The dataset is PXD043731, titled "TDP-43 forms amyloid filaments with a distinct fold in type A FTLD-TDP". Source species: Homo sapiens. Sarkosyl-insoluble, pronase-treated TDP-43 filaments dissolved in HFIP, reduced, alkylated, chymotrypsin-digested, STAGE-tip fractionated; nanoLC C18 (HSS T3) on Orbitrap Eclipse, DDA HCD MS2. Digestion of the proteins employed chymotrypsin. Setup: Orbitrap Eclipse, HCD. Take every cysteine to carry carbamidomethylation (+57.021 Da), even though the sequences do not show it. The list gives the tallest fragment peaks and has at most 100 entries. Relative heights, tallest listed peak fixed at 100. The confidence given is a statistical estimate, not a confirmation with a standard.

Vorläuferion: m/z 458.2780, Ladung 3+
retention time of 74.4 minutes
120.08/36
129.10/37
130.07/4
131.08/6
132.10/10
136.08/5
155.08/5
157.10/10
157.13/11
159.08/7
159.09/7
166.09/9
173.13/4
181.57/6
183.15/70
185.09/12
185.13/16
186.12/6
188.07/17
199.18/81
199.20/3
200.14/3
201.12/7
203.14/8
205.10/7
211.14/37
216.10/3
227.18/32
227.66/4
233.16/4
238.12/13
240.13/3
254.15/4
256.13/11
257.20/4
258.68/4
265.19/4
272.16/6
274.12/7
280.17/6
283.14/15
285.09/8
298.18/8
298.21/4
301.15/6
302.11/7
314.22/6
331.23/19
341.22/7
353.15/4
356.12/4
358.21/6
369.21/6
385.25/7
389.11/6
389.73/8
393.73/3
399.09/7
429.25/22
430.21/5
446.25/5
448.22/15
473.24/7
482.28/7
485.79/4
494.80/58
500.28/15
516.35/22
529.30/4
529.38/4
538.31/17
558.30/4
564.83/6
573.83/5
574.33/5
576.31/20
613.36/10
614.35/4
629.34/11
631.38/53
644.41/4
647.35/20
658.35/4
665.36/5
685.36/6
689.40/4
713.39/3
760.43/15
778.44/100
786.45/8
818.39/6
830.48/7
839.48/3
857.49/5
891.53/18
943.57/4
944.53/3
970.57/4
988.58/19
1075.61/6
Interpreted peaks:
132.10  y1
203.14  y2
331.23  y3
516.35  y5
258.68  y5 2+
631.38  y6
778.44  y7
389.73  y7 2+
891.53  y8
988.58  y9
494.80  y9 2+
1075.61  y10
538.31  y10 2+
573.83  y11 2+
227.18  b2
298.21  b3
185.13  y2-H2O
614.35  y6-NH3
529.30  y10-H2O 2+
564.83  y11-H2O 2+
199.18  a2
131.08  int. AS-CO
157.10  int. SP-CO
159.08  int. AS
183.15  int. PI-CO
185.09  int. SP
186.12  int. GK
200.14  int. KA
211.14  int. PI
238.12  int. ASP-H2O
254.15  int. LAS-H2O
256.13  int. ASP
257.20  int. KK
272.16  int. LAS
280.17  int. SPI-H2O
298.18  int. SPI
301.15  int. N[+0.9840]GK
314.22  int. GKK
358.21  int. PIF
369.21  int. LASP
429.25  int. N[+0.9840]GKK
448.22  int. FN[+0.9840]GK
473.24  int. PIFN[+0.9840]
658.35  int. PIFN[+0.9840]GK
120.08  Imm-F
574.33  y11 2+ 13C
ID: ILASPIFN[+0.9840]GKKAL
Estimated confidence: 0.99
Alternative assignments: none
Mods: deamidation on N8
Source protein: Medium-chain acyl-CoA ligase ACSF2, mitochondrial (ACSF2, Q96CM8)
Position in protein: 330-342
Measured neutral mass: 1371.812 Da